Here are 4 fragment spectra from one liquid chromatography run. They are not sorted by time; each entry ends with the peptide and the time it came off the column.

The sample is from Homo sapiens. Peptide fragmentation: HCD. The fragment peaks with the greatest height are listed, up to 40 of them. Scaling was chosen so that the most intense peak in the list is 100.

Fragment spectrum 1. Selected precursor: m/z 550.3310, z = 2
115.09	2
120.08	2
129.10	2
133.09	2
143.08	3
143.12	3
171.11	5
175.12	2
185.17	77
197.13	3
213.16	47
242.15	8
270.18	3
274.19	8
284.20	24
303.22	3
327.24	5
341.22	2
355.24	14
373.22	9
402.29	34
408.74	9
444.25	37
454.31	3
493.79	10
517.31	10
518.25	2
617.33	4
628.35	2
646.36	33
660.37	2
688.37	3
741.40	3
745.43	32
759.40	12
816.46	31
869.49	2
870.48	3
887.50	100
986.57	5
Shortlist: {"LVAAVEDVRK": "confident, 99%"}
Annotation: y2 303.22; y3 402.29; y4 517.31; y5 646.36; y6 745.43; y6^2 373.22; y7 816.46; y7^2 408.74; y8 887.50; y8^2 444.25; y9 986.57; y9^2 493.79; b2 213.16; b3 284.20; b4 355.24; b5 454.31; y1-H2O 129.10; y5-H2O 628.35; y8-H2O 869.49; y8-NH3 870.48; a2 185.17; a4 327.24; internal AA-CO 115.09; internal AA 143.08; internal VA-CO 143.12; internal VA 171.11; internal VAA 242.15; internal VAAV 341.22
RT (min): 39.6

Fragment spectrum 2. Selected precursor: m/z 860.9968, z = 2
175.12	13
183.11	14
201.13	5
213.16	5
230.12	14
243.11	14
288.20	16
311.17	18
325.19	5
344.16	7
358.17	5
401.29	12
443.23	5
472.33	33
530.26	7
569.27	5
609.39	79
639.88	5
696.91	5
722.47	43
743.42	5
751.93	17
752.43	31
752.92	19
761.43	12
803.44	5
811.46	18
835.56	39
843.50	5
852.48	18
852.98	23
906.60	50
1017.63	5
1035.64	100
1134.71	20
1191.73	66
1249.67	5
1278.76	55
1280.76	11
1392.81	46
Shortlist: {"VTQNSGVEALIHAILR": "confident, 99%"}
Annotation: y1 175.12; y2 288.20; y3 401.29; y4 472.33; y5 609.39; y6 722.47; y7 835.56; y8 906.60; y9 1035.64; y10 1134.71; y11 1191.73; y12 1278.76; y12^2 639.88; y13 1392.81; y13^2 696.91; y15^2 811.46; b2 201.13; b4 443.23; b5 530.26; b12 1249.67; y9-H2O 1017.63; y14-H2O^2 751.93; y14-NH3^2 752.43; b2-H2O 183.11; b3-H2O 311.17; b6-H2O 569.27; parent-NH3^2 852.48; internal TQ 230.12; internal QN 243.11; internal TQN 344.16; internal NSGV 358.17; parent-NH3^2+i 852.98
RT (min): 60.1

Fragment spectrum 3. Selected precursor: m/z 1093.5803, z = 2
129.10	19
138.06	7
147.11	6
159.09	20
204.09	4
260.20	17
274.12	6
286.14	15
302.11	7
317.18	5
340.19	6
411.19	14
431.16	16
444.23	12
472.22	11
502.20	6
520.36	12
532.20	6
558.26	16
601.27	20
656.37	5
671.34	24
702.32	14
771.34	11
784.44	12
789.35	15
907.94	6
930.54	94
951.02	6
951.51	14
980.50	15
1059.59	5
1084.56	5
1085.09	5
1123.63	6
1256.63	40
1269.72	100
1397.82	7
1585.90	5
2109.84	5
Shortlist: {"AVDWETSKPLEPPSEFIIK": "confident, 99%"}
Annotation: y1 147.11; y2 260.20; y4 520.36; y8 930.54; y9 1059.59; y11 1269.72; y12 1397.82; y14 1585.90; y16^2 951.02; b3 286.14; b4 472.22; b5 601.27; b6 702.32; b7 789.35; b11 1256.63; y1-H2O 129.10; b7-H2O 771.34; a4 444.23; internal DW-CO 274.12; internal DW 302.11; internal TSK 317.18; internal PLE 340.19; internal EPPS 411.19; internal DWE 431.16; internal DWET 532.20; internal PPSEF 558.26; internal PPSEFI 671.34; imm W 159.09
RT (min): 53.3

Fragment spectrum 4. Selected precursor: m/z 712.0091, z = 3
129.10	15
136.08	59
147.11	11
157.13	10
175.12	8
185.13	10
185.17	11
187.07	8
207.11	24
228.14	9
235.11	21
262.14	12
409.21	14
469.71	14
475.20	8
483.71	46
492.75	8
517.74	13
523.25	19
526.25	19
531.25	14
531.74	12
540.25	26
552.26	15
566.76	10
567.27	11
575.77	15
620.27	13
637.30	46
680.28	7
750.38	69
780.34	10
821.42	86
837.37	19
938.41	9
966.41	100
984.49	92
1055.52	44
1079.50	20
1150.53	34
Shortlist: {"ASQHQGGGGGELAYALNNFDK": "confident, 99%"}
Annotation: y1 147.11; y2 262.14; y3 409.21; y4 523.25; y5 637.30; y6 750.38; y7 821.42; y8 984.49; y8^2 492.75; y9 1055.52; b5 552.26; b9 780.34; b10 837.37; b11 966.41; b11^2 483.71; b12 1079.50; b12^2 540.25; b13 1150.53; b13^2 575.77; y1-H2O 129.10; y5-NH3 620.27; b11-NH3^2 475.20; b12-H2O^2 531.25; b12-NH3^2 531.74; b13-H2O^2 566.76; a11 938.41; internal LA-CO 157.13; internal LA 185.13; internal GE 187.07; internal AY-CO 207.11; internal LN 228.14; internal AY 235.11; imm Y 136.08; b13-H2O^2+i 567.27
RT (min): 48.1